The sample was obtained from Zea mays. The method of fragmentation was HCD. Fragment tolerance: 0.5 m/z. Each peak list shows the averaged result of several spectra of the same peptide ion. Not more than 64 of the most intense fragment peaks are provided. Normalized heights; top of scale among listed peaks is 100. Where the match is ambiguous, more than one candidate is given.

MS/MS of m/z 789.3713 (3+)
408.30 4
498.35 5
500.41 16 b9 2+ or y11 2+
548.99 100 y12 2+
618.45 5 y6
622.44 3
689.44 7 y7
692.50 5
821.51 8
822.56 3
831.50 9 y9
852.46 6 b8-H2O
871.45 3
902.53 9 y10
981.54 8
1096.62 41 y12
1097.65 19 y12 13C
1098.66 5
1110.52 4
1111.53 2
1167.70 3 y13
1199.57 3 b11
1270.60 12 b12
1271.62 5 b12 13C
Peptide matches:
  EEEDKPAAEEAAPPAAAAAAAEEK | 0.90
Calculated mass: 2365.0921 Da | Share of listed intensity explained: 83% | Bond coverage: 6 of 23 | Residues whose order the peaks leave open: E1-A11, A19-K24